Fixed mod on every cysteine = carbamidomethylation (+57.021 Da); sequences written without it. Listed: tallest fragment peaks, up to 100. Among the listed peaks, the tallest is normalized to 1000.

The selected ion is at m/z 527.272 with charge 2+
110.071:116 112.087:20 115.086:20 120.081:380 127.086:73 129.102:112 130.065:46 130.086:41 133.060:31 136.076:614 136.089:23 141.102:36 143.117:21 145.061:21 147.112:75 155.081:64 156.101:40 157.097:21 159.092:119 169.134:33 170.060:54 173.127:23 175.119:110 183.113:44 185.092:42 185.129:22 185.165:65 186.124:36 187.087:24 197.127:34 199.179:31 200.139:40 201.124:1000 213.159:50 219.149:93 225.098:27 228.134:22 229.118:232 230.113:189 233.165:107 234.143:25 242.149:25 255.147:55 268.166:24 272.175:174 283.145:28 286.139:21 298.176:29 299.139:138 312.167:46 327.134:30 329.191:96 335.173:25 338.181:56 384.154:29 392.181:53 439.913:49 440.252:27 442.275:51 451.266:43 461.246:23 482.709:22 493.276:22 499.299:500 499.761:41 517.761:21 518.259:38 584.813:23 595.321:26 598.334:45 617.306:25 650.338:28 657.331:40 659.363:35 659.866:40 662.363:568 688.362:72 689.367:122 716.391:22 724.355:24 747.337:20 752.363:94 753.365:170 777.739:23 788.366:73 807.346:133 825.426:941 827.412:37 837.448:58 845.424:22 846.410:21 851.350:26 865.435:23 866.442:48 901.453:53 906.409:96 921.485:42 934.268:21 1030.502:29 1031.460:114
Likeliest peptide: DIYYGIGPR [0.99]
Matched intensity: 55%
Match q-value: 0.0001
Peak labels:
ion	m/z
a2	201.124
y7	825.426
Imm-Y	136.076
y6	662.363
y5	499.299
b2	229.118
y2	272.175
int YY-CO	299.139
y1	175.119
y3	329.191
int GP-CO	127.086
int GP	155.081
y2-NH3	255.147
b3	392.181
y4	442.275
y3-NH3	312.167
y8-NH3	921.485
int YY	327.134
int YYG	384.154
int IGP	268.166
y8-NH3^2+	461.246
int GIG	228.134
Imm-R-NH3	112.087

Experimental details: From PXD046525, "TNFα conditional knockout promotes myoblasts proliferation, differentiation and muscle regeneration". Sample from Mus musculus. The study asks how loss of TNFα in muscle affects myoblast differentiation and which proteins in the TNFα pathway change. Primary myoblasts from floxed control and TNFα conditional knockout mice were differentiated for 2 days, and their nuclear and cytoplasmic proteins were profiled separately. Experimental condition: material: primary myoblasts; genotype: floxed control (Tnf flox); time: 2 days differentiation; extract: nuclear protein fraction. Enzymatic digestion was performed using trypsin. The peptide ions were fragmented by HCD; the mass spectrometer was Orbitrap Exploris 480.